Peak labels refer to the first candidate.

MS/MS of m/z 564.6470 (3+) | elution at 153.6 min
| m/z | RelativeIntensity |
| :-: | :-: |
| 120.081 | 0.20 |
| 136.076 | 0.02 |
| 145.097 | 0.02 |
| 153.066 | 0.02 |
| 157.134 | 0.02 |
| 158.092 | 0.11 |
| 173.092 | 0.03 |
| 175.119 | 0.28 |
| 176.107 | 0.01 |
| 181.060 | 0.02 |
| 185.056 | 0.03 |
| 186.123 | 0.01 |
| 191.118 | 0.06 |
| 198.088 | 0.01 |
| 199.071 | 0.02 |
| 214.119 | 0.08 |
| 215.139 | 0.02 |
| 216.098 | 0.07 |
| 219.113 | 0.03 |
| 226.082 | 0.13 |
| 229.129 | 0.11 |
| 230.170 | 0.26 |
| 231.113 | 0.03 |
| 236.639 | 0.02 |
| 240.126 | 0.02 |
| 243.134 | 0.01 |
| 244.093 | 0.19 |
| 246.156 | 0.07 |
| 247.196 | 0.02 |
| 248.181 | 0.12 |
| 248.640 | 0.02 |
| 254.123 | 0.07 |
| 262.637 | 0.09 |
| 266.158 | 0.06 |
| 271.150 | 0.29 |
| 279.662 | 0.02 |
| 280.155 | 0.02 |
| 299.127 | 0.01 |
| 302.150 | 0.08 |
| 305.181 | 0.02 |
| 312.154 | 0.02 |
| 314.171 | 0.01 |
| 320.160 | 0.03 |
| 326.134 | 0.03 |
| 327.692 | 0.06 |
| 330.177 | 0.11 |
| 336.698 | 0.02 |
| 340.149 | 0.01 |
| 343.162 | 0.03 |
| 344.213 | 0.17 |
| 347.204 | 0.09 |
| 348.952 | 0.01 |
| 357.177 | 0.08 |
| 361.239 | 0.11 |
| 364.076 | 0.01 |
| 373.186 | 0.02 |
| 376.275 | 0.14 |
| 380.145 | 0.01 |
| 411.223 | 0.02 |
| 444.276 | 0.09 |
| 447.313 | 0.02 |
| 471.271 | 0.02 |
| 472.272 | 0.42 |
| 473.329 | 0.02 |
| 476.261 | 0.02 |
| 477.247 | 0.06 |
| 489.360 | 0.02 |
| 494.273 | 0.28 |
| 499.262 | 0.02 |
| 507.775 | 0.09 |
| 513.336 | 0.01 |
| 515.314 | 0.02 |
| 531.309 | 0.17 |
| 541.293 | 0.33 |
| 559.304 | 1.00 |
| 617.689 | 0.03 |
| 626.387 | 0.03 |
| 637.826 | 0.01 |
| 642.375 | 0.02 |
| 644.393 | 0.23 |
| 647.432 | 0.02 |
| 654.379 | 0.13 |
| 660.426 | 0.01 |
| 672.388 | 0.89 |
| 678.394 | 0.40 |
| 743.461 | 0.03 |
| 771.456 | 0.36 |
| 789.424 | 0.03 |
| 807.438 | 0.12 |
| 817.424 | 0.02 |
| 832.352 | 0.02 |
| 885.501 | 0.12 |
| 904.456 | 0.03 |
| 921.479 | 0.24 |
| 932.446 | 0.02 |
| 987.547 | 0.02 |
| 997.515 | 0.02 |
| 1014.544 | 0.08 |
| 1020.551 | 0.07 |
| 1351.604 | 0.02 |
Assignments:
y1 +R 175.119
y2 +A 246.156
y3 +T 347.204
y4 +F 494.273
y6 +LA 678.394
y7 +E 807.438
y8 +N 921.479
y9 +V 1020.551
b1 +[+229.1629]-N 344.213
b2 +Q 472.272
b3 +S 559.304
b4 +L 672.388
b5 +V 771.456
b6 +N 885.501
b7 +E 1014.544
y1-NH3 158.092
y2-NH3 229.129
y3-NH3 330.177
y4-H2O 476.261
y4-NH3 477.247
y7-H2O 789.424
y8-NH3 904.456
b3-H2O 541.293
b4-H2O 654.379
b7-NH3 997.515
a2 444.276
a3 531.309
a4 644.393
a5 743.461
TA-CO internal 145.097
TA internal 173.092
VN-CO internal 186.123
AF-CO internal 191.118
QS-H2O internal 198.088
VN internal 214.119
EL-CO internal 215.139
QS internal 216.098
AF internal 219.113
NE-H2O internal 226.082
EL internal 243.134
NE internal 244.093
AFT-H2O internal 302.150
ELA internal 314.171
AFT internal 320.160
VNE internal 343.162
NEL internal 357.177
immonium F 120.081
cleaved tag 230.170
Hits:
1. [+229.1629]-NQSLVNELAFTAR: very high
PTMs: a TMT 6/10/11-plex tag on the N-terminus
Monoisotopic mass: 1690.9205 Da
Error: -0.8 ppm
Cleavages seen: 11 of 12
Protein match: Delta(3,5)-Delta(2,4)-dienoyl-CoA isomerase, mitochondrial (ECH1, Q13011)
Location: 218-230
Observed mass: 1690.919 Da
Peptide ends: one end was not made by the enzyme

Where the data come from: This sample is of Homo sapiens origin. The sample: material: lung tissue; clinical group: never-smoker lung adenocarcinoma without EGFR or ALK alteration; extract: tryptic peptides, high-pH reversed-phase fraction, global proteome; fraction: 19. Enzyme used for proteolysis: trypsin. Instrument: Q Exactive, HCD.